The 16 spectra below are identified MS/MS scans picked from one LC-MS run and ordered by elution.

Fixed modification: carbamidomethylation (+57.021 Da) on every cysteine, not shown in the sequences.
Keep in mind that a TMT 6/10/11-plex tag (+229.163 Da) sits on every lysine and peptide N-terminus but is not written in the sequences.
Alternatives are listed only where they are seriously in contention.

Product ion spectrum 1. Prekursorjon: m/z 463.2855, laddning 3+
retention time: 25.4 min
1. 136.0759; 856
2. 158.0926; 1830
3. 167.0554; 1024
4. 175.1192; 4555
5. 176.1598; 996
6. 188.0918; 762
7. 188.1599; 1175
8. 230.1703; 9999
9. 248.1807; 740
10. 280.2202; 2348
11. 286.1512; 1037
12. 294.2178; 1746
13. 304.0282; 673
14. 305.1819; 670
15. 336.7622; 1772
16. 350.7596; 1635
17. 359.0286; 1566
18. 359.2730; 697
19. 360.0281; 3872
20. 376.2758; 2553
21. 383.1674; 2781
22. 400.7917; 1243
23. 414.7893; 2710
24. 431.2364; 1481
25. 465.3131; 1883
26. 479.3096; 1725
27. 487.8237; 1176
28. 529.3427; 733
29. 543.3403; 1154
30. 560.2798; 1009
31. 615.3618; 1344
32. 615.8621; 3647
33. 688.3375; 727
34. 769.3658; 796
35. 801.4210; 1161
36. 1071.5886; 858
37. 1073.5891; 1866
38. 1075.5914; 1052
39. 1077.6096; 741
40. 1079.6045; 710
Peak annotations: 175.12 y1 +R | 431.24 y3 +QQ | 560.28 y4 +E | 688.34 y5 +Q | 801.42 y6 +L | 294.22 b1^2 +K | 350.76 b2^2 +L | 414.79 b3^2 +Q | 479.31 b4^2 +E | 543.34 b5^2 +Q | 158.09 y1-NH3 | 286.15 y2-NH3 | 230.17 intact tag
Sequence: KLQEQQR (prob. 99%)

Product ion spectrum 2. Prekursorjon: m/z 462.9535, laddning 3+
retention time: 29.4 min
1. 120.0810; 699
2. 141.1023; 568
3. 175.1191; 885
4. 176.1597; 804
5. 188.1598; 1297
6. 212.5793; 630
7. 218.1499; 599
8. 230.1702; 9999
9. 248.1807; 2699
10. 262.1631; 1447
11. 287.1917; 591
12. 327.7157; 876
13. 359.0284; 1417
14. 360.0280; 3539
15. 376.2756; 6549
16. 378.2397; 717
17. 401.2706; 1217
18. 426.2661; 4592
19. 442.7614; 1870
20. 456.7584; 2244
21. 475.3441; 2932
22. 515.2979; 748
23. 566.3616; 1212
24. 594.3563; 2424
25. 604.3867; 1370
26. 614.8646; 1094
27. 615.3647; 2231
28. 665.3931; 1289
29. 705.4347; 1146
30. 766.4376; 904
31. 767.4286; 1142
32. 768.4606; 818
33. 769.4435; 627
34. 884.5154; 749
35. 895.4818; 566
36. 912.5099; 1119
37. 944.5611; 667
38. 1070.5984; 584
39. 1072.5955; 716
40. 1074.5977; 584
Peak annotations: 376.28 y1 +K | 475.34 y2 +V | 604.39 y3 +E | 705.43 y4 +T | 944.56 y7 +PAA | 287.19 b1 +G | 912.51 b7 | 456.76 b7^2 | 426.27 b2-NH3 | 262.16 b3-NH3^2 | 594.36 b4-NH3 | 665.39 b5-NH3 | 766.44 b6-NH3 | 895.48 b7-NH3 | 884.52 a7 | 230.17 intact tag
Sequence: GRPAATEVK (prob. 99%)

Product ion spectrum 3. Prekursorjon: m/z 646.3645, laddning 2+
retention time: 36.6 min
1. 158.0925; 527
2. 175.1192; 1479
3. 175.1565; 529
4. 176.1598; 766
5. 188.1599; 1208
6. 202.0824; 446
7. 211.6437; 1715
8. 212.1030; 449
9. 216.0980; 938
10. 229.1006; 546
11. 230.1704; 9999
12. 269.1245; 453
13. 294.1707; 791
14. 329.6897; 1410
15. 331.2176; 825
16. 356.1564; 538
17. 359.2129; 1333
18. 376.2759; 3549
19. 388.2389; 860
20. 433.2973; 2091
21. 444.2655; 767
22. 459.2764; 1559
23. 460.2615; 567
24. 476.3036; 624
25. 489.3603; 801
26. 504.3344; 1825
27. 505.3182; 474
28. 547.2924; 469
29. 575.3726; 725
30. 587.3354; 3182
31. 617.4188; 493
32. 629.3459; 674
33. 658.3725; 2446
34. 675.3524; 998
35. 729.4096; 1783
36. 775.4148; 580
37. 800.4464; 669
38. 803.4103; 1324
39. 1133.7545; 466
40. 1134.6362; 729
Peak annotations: 376.28 y1 +K | 505.32 y2 +E | 444.27 b2 +VD | 629.35 b4 +NA | 230.17 intact tag
Sequence: VDNAASEK (prob. 90%)

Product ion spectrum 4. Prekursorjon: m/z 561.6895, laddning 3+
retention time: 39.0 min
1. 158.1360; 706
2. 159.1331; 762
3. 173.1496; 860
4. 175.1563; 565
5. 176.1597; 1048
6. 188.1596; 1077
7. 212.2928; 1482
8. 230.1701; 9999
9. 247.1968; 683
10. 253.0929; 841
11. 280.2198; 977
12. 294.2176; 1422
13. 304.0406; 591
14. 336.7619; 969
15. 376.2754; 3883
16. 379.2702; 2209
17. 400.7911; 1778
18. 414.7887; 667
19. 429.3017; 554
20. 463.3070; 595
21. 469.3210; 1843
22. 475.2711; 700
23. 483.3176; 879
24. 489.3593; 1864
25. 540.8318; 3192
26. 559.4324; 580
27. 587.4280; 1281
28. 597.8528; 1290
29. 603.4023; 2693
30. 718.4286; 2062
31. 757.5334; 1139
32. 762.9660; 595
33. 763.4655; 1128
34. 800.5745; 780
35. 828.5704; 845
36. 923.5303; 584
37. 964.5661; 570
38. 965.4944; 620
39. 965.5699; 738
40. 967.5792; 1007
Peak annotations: 376.28 y1 +K | 489.36 y2 +L | 603.40 y3 +N | 718.43 y4 +D | 587.43 b1 +K | 294.22 b1^2 | 757.53 b3 +LG | 379.27 b3^2 | 828.57 b4 +A | 414.79 b4^2 | 483.32 b5^2 +H | 540.83 b6^2 +D | 597.85 b7^2 +N | 559.43 a1 | 800.57 a4 | 253.09 HD internal | 230.17 intact tag
Sequence: KLGAHDNLK (prob. 99%)

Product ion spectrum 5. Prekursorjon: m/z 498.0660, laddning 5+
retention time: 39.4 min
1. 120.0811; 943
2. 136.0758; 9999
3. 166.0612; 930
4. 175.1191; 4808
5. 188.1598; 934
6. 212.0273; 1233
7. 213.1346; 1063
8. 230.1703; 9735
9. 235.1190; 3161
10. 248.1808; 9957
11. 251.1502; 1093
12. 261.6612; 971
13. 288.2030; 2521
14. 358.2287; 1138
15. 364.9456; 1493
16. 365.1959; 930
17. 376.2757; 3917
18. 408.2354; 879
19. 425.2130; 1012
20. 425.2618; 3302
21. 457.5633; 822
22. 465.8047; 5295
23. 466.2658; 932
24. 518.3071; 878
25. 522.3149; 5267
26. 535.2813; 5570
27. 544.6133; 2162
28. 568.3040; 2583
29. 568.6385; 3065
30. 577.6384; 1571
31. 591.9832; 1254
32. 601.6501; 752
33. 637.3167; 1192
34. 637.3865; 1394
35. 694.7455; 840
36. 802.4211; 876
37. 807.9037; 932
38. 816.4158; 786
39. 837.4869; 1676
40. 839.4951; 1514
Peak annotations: 175.12 y1 +R | 288.20 y2 +L | 425.26 y3 +H | 213.13 y3^2 | 522.31 y4 +P | 261.66 y4^2 | 816.42 b11^2 | 544.61 b11^3 | 577.64 b12^3 +V | 408.24 y3-NH3 | 637.32 b8-NH3^2 | 807.90 b11-NH3^2 | 120.08 imm. F | 136.08 imm. Y | 230.17 intact tag
Sequence: SRHEEHERPPFVAYPHLR (prob. 90%)

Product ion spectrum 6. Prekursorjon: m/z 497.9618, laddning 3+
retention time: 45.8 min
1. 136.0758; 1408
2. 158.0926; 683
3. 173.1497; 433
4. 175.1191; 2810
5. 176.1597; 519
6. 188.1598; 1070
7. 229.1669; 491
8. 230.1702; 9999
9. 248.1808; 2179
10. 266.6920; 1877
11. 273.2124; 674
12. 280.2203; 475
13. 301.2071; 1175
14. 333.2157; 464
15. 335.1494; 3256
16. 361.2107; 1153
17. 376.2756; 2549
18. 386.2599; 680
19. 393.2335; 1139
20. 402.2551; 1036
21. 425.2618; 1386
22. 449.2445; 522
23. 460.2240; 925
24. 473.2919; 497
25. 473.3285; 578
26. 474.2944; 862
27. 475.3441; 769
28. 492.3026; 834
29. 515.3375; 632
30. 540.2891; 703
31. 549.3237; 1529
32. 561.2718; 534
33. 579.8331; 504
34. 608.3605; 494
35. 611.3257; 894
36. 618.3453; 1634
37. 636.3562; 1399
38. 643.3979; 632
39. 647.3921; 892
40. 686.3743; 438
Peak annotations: 175.12 y1 +R | 266.69 y2^2 +K | 301.21 b1 +A | 402.26 b2 +T | 515.34 b3 +L | 643.40 b4 +Q | 158.09 y1-NH3 | 273.21 a1 | 230.17 intact tag
Sequence: ATLQAMDKR (prob. 99%)

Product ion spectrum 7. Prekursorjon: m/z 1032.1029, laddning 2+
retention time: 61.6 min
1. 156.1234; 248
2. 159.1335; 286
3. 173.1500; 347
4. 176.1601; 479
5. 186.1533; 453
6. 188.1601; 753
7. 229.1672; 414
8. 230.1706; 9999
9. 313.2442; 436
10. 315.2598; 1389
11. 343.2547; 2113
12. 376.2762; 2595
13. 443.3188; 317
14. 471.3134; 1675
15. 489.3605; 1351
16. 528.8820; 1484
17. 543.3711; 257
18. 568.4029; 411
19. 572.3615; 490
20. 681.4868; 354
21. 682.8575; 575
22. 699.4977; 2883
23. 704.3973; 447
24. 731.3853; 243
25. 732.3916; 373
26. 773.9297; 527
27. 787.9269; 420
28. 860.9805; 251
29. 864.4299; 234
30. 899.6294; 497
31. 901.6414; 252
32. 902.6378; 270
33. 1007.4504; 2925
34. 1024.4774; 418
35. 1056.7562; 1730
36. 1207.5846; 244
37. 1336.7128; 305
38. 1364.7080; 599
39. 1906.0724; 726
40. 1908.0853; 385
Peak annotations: 376.28 y1 +K | 489.36 y2 +L | 699.50 y4 +PL | 1056.76 y5 +K | 528.88 y5^2 | 860.98 y10^2 | 343.25 b1 +L | 471.31 b2 +Q | 572.36 b3 +T | 732.39 b4 +C | 1007.45 b6 +CD | 1364.71 b7 +K | 682.86 b7^2 | 731.39 b8^2 +P | 787.93 b9^2 +L | 681.49 y4-H2O | 315.26 a1 | 443.32 a2 | 704.40 a4 | 1336.71 a7 | 568.40 KPL internal | 230.17 intact tag
Sequence: LQTCCDKPLLK (prob. 99%)

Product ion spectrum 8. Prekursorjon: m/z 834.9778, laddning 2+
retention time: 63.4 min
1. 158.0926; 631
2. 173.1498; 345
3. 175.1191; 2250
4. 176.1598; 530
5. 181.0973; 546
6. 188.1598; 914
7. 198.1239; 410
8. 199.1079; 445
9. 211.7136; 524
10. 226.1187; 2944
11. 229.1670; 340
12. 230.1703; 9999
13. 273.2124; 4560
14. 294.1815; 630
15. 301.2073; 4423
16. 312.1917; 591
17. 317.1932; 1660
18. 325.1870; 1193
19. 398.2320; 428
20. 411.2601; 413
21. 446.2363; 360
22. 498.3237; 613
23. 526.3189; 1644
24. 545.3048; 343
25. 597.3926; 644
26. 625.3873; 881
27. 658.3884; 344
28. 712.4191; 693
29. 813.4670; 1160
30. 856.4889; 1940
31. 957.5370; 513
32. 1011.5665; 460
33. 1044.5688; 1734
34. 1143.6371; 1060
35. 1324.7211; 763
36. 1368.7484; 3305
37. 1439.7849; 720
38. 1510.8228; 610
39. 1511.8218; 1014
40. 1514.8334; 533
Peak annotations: 175.12 y1 +R | 317.19 y3 +AA | 446.24 y4 +E | 545.30 y5 +V | 658.39 y6 +L | 856.49 y8 +PT | 957.54 y9 +T | 1044.57 y10 +S | 1143.64 y11 +V | 1368.75 y13 +PQ | 301.21 b1 +A | 526.32 b3 +PQ | 625.39 b4 +V | 712.42 b5 +S | 813.47 b6 +T | 1011.57 b8 +PT | 158.09 y1-NH3 | 273.21 a1 | 498.32 a3 | 597.39 a4 | 181.10 TP-H2O internal | 198.12 PQ-CO internal | 199.11 TP internal | 226.12 PQ internal | 294.18 PTL-H2O internal | 312.19 PTL internal | 325.19 PQV internal | 411.26 PTLV internal | 230.17 intact tag
Sequence: APQVSTPTLVEAAR (prob. 99%)

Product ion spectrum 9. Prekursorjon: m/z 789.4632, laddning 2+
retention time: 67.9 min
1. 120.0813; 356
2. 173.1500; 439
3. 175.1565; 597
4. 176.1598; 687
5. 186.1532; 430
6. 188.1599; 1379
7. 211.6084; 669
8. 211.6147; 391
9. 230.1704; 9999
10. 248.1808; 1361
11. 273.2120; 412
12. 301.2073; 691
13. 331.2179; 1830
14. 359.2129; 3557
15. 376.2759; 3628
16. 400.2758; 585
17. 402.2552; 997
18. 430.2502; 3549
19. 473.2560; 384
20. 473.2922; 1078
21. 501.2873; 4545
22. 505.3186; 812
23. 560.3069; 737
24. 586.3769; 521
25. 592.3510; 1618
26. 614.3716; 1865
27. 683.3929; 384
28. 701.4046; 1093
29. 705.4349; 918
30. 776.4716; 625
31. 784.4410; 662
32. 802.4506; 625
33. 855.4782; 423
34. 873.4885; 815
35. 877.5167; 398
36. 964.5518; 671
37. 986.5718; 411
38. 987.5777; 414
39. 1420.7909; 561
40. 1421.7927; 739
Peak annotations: 376.28 y1 +K | 505.32 y2 +E | 592.35 y3 +S | 705.43 y4 +L | 776.47 y5 +A | 877.52 y6 +T | 964.55 y7 +S | 359.21 b1 +E | 430.25 b2 +A | 501.29 b3 +A | 614.37 b4 +L | 701.40 b5 +S | 802.45 b6 +T | 873.49 b7 +A | 986.57 b8 +L | 683.39 b5-H2O | 784.44 b6-H2O | 855.48 b7-H2O | 331.22 a1 | 402.26 a2 | 473.29 a3 | 586.38 a4 | 230.17 intact tag | 987.58 b8 isotope
Sequence: EAALSTALSEK (prob. 99%)

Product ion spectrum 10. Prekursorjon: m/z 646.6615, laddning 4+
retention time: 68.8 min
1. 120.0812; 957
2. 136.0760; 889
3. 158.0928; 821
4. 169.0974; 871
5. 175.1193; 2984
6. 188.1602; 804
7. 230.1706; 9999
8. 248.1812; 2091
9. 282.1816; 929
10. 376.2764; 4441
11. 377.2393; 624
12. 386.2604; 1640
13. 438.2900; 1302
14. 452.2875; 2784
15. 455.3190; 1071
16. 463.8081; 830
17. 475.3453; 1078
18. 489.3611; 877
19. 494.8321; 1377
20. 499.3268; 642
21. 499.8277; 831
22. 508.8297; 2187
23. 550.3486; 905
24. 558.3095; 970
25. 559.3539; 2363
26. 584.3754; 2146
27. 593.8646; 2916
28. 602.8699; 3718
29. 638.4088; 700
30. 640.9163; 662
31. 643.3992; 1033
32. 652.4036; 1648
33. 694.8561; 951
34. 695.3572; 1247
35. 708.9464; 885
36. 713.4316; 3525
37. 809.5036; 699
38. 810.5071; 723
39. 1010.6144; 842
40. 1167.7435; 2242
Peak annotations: 175.12 y1 +R | 713.43 y7 | 1167.74 y9 +PK | 584.38 y9^2 | 640.92 y10^2 +L | 452.29 b5^2 | 508.83 b6^2 +I | 559.35 b7^2 +T | 602.87 b8^2 +S | 652.40 b9^2 +V | 708.95 b10^2 +L | 158.09 y1-NH3 | 499.83 b6-H2O^2 | 550.35 b7-H2O^2 | 593.86 b8-H2O^2 | 643.40 b9-H2O^2 | 169.10 PA internal | 282.18 PAL internal | 455.32 PK internal | 230.17 intact tag
Sequence: GKGTTITSVLPKPALVASR (prob. 90%)

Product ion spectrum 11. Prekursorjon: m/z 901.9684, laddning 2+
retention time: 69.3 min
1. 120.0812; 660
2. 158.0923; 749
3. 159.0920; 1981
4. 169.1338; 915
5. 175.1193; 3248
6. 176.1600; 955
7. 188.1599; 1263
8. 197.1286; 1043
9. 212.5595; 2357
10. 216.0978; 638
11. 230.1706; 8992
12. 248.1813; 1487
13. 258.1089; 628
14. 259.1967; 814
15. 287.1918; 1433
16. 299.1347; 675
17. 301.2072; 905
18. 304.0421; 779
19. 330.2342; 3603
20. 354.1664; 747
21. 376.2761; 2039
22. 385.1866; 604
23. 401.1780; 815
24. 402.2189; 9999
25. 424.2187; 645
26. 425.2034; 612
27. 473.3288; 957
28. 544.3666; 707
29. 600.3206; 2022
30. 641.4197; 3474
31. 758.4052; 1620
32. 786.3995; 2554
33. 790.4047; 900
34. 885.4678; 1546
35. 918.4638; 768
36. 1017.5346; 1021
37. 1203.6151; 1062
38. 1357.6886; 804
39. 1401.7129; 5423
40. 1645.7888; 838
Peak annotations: 175.12 y1 +R | 790.40 y7 | 918.46 y8 +Q | 1017.53 y9 +V | 1203.62 y10 +W | 1401.71 y12 +PT | 287.19 b1 +G | 402.22 b2 +D | 600.32 b4 +PT | 786.40 b5 +W | 885.47 b6 +V | 158.09 y1-NH3 | 401.18 y3-NH3 | 259.20 a1 | 758.41 a5 | 216.10 QS internal | 385.19 PTW internal | 159.09 imm. W | 230.17 intact tag
Sequence: GDPTWVQSTIANER (prob. 99%)

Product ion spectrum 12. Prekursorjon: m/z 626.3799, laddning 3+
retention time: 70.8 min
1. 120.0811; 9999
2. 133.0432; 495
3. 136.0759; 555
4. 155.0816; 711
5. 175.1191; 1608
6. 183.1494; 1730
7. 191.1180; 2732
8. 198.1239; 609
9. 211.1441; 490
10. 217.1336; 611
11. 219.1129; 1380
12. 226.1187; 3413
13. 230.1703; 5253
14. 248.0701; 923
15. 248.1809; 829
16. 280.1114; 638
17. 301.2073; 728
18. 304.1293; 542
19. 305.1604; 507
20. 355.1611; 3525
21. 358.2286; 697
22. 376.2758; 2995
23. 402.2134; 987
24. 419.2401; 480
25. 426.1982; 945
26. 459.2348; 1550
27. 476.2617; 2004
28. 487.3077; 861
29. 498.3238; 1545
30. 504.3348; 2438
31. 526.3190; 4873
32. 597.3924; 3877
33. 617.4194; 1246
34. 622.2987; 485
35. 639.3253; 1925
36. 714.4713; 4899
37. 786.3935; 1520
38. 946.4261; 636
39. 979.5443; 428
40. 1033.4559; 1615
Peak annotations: 376.28 y1 +K | 504.33 y2 +Q | 617.42 y3 +L | 714.47 y4 +P | 301.21 b1 +A | 358.23 b2 +G | 526.32 b4 +PA | 979.54 b8 | 487.31 y2-NH3 | 498.32 a4 | 226.12 GPA internal | 355.16 PQE internal | 426.20 PQEA internal | 230.17 intact tag
Sequence: AGPAVPQEAIPLQK (prob. 99%)

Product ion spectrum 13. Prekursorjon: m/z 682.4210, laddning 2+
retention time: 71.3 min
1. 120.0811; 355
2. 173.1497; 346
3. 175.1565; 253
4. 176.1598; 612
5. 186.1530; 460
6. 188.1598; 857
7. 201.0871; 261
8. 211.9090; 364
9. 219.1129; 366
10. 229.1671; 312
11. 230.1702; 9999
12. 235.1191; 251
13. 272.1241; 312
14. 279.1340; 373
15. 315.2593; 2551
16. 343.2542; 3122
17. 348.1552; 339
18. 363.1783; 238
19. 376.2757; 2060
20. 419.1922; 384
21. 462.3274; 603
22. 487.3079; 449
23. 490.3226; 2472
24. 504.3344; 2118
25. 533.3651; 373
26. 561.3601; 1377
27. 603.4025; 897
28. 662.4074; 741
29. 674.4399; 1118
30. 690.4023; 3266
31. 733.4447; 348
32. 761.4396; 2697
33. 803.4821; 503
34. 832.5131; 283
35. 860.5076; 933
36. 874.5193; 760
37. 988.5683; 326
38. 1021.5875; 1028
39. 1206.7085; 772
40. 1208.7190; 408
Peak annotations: 376.28 y1 +K | 504.33 y2 +Q | 603.40 y3 +V | 674.44 y4 +A | 803.48 y5 +E | 874.52 y6 +A | 1021.59 y7 +F | 343.25 b1 +L | 490.32 b2 +F | 561.36 b3 +A | 690.40 b4 +E | 761.44 b5 +A | 860.51 b6 +V | 988.57 b7 +Q | 487.31 y2-NH3 | 315.26 a1 | 462.33 a2 | 533.37 a3 | 662.41 a4 | 733.44 a5 | 832.51 a6 | 201.09 AE internal | 219.11 FA internal | 272.12 AEA internal | 348.16 FAE internal | 419.19 FAEA internal | 120.08 imm. F | 230.17 intact tag
Sequence: LFAEAVQK (prob. 99%)

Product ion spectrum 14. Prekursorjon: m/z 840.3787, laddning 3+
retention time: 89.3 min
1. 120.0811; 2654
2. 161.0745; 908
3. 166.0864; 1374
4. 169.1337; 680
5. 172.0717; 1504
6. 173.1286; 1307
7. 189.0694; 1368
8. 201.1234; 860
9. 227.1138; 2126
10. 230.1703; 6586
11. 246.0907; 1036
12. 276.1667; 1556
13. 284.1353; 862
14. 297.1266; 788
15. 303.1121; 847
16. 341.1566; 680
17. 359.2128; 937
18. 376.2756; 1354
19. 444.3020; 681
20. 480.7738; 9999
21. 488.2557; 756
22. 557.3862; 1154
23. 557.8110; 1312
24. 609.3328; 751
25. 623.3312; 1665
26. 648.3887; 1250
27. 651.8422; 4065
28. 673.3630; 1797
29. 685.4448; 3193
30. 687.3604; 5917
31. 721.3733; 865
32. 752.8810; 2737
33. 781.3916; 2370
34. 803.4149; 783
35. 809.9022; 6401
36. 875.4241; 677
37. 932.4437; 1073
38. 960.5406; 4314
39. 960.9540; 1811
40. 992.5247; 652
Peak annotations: 166.09 y1 +F | 297.13 y2 +M | 359.21 b1 +E | 488.26 b2 +E | 960.54 b4 +KD | 480.77 b4^2 | 557.81 b6^2 +PG | 623.33 b7^2 +M | 651.84 b8^2 +G | 687.36 b9^2 +A | 752.88 b10^2 +M | 781.39 b11^2 +G | 809.90 b12^2 +G | 875.42 b13^2 +M | 932.44 b15^2 +GG | 960.95 b16^2 +G | 161.07 GM-CO internal | 172.07 GGG internal | 189.07 GM internal | 246.09 GMG internal | 303.11 GGMG internal | 120.08 imm. F | 230.17 intact tag
Sequence: EEKDPGMGAMGGMGGGMGGGMF (prob. 99%)

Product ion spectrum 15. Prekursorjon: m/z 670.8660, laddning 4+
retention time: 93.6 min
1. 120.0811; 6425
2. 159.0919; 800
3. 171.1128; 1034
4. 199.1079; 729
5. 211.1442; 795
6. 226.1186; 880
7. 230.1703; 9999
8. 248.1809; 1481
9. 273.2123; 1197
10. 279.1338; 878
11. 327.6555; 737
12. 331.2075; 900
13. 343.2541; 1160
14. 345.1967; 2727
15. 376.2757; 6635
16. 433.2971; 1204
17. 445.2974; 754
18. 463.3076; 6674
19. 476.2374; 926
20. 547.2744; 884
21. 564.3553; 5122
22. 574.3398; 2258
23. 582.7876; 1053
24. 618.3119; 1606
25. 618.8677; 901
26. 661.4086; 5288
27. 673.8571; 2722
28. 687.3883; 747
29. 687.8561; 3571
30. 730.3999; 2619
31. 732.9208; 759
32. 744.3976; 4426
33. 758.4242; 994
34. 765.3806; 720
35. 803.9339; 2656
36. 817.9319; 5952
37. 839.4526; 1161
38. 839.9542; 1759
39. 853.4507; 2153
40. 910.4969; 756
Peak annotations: 376.28 y1 +K | 463.31 y2 +S | 564.36 y3 +T | 661.41 y4 +P | 331.21 y4^2 | 345.20 b1 +D | 476.24 b2 +M | 547.27 b3 +A | 618.31 b4 +A | 765.38 b5 +F | 582.79 b8^2 +NER | 687.86 b10^2 +PI | 744.40 b11^2 +I | 817.93 b12^2 +F | 853.45 b13^2 +A | 445.30 y2-H2O | 758.42 y5-NH3 | 171.11 PT-CO internal | 199.11 PT internal | 211.14 PI internal | 120.08 imm. F | 230.17 intact tag
Sequence: DMAAFNERPIIFALSNPTSK (prob. 99%)

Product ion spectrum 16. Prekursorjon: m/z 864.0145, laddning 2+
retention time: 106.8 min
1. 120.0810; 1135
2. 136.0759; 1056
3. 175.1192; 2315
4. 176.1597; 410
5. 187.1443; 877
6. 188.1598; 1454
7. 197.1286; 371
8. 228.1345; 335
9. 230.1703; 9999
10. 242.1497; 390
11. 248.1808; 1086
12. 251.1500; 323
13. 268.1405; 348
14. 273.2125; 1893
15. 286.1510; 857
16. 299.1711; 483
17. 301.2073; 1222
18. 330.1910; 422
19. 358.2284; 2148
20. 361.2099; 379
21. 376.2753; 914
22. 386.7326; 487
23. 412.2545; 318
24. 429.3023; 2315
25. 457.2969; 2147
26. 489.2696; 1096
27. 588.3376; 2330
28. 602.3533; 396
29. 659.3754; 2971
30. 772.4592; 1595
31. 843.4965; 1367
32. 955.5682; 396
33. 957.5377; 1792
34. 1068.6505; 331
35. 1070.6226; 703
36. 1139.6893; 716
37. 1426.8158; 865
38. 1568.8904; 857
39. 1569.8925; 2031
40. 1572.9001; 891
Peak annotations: 175.12 y1 +R | 955.57 y8 | 1068.65 y9 +L | 1139.69 y10 +A | 1426.82 y13 +GVM | 301.21 b1 +A | 358.23 b2 +G | 457.30 b3 +V | 588.34 b4 +M | 659.38 b5 +A | 772.46 b6 +L | 843.50 b7 +A | 957.54 b8 +N | 1070.62 b9 +L | 286.15 y2-NH3 | 273.21 a1 | 429.30 a3 | 228.13 NL internal | 242.15 LQ internal | 299.17 LAN internal | 412.25 LANL internal | 230.17 intact tag
Sequence: AGVMALANLLQIQR (prob. 99%)

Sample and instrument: Organism of origin: Mus musculus. Sample conditions: material: liver. The digestion used trypsin. The instrument in this experiment was Q Exactive HF.